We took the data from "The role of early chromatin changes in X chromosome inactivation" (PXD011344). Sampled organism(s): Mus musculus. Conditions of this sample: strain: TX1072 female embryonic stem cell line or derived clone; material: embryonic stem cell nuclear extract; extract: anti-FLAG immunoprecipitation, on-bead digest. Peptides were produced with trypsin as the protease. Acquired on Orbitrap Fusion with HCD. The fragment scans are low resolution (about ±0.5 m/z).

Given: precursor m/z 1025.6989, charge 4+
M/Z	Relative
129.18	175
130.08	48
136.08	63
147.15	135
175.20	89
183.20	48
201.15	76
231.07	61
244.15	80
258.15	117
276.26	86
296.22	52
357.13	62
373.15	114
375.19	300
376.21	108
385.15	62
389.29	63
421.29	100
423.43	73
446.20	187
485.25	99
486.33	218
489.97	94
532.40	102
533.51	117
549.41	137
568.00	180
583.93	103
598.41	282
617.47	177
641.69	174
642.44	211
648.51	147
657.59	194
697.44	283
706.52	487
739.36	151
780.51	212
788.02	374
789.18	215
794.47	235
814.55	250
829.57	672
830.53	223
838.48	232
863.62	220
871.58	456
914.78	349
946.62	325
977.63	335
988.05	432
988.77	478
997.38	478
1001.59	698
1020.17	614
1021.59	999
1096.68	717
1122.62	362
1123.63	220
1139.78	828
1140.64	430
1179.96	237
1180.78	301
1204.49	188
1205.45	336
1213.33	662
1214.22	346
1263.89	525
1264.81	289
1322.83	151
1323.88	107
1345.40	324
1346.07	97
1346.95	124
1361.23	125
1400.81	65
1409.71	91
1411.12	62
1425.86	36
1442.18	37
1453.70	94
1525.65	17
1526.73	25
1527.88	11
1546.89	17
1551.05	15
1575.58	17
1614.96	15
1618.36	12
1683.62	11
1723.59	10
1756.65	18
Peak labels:
m/z 147.15: y1+ +K
m/z 276.26: y2+ +E
m/z 389.29: y3+ +I
m/z 486.33: y4+ +P
m/z 423.43: y7++ +TEE
m/z 1526.73: y13+
m/z 814.55: y14++ +T
m/z 914.78: y16++ +AE
m/z 988.05: y17++ +F
m/z 1139.78: y20++ +SSE
m/z 1213.33: y21++ +F
m/z 1263.89: y22++ +T
m/z 1345.40: y23++ +Y
m/z 1180.78: y30+++
m/z 258.15: b2+ +RT
m/z 373.15: b3+ +D
m/z 231.07: b4++ +S
m/z 706.52: b12++
m/z 788.02: b13++ +Y
m/z 838.48: b14++ +T
m/z 549.41: b10-H3PO4++
m/z 657.59: b12-H3PO4++
m/z 129.18: a1+ or y1-H2O+
m/z 598.41: b10++ or y5-NH3+
m/z 1205.45: b32-H3PO4+++ or b31+++
m/z 1409.71: b24++ or y24++
m/z 1021.59: prec-H2O++++
m/z 136.08: imm Y
m/z 1527.88: y13+ isotope
Best hit: RTDSTHS(+79.97)SNESEYTFSSEFAETEDIAPRTEEPIEK (40%); or RTDSTHSS(+79.97)NESEYTFSSEFAETEDIAPRTEEPIEK (25%); or RT(+79.97)DSTHSSNESEYTFSSEFAETEDIAPRTEEPIEK (10%); or RTDS(+79.97)THSSNESEYTFSSEFAETEDIAPRTEEPIEK (10%)
The site of the modification is ambiguous.
Measured neutral mass: 4098.766 Da